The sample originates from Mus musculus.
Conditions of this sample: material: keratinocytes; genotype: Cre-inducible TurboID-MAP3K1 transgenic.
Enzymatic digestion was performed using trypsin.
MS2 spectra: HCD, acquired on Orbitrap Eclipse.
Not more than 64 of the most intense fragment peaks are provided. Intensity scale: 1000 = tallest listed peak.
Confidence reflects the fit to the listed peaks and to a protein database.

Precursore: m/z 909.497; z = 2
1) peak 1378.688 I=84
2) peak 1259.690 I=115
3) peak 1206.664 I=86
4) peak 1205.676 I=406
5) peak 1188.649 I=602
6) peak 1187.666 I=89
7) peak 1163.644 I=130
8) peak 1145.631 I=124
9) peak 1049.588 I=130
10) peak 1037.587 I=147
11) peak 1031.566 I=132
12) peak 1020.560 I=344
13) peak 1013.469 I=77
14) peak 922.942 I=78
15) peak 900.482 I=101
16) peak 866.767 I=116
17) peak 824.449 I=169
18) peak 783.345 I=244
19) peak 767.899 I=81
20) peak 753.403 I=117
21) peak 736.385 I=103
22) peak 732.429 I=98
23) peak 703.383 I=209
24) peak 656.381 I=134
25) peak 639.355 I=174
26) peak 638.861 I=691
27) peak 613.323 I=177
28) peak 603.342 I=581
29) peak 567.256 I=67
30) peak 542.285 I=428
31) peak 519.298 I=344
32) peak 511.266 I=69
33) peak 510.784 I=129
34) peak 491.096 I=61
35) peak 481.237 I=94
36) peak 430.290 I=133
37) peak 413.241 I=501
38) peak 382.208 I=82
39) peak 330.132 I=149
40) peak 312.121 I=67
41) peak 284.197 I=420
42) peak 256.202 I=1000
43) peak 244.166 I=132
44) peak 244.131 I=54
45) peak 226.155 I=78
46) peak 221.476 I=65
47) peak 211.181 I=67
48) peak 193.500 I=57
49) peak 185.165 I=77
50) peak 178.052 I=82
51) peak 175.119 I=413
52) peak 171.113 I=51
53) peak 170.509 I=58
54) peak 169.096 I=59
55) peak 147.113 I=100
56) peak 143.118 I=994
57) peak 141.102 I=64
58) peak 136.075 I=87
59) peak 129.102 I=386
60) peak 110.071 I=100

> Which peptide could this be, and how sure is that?
1. (cam)-IIEEAPAPGINPEVRR: 90%

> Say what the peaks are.
175.119: y1
430.290: y3
656.381: y5
1037.587: y9
519.298: y9++
1205.676: y11
603.342: y11++
638.861: y12++
703.383: y13++
767.899: y14++
824.449: y15++
171.113: b1
284.197: b2
413.241: b3
542.285: b4
613.323: b5
639.355: y5-NH3
753.403: y6-NH3
1020.560: y9-NH3
510.784: y9-NH3++
1187.666: y11-H2O
1188.649: y11-NH3
1259.690: y12-NH3
143.118: a1
256.202: a2
141.102: int AP-CO
169.096: int AP
312.121: int EEA-H2O
330.132: int EEA
382.208: int PGIN

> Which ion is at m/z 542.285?
What appears at m/z 542.285 is b4, namely the first 4 residues (IIEE), charge 1+.

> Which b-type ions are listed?
b1, b2, b3, b4 and b5.